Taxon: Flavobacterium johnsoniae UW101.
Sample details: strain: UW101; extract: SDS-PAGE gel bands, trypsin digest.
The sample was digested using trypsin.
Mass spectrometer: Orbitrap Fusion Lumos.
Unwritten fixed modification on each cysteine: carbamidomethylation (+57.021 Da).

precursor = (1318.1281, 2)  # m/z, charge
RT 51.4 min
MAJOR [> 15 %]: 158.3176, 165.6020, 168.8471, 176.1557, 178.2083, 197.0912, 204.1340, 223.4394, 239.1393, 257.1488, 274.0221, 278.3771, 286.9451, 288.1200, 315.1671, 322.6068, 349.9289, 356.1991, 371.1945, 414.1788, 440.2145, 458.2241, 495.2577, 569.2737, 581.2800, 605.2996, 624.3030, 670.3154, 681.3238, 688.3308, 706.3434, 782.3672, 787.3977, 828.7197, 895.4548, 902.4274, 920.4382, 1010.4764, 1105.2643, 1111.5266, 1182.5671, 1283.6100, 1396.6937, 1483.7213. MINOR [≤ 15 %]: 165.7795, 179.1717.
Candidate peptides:
1. (+42.01)-LTGGSFTVDMTSLTATDLTGEYQGK, 90%
Calculated monoisotopic mass: 2634.2371 Da; Share of listed intensity explained: 74%; Backbone bonds with an ion: 18 of 24; Protein match: Lipid/polyisoprenoid-binding YceI-like domain-containing protein (Fjoh_4888, A5FA81); Order not fixed by the main ion series: L1-T2, V8-D9, M10-T11, Y22-Q23, G24-K25
Peak identities:
ion	m/z
y2	204.13
b2-H2O	239.14
b2	257.15
int. ATD	288.12
y3-NH3	315.17
b4	371.19
b5-H2O	440.21
b5	458.22
y4	495.26
b6	605.30
y5	624.30
y6	681.32
b7-H2O	688.33
b7	706.34
y7	782.37
b8-H2O	787.40
y8	895.45
b9-H2O	902.43
b9	920.44
y9	1010.48
y10	1111.53
y11	1182.57
y12	1283.61
y13	1396.69
y14	1483.72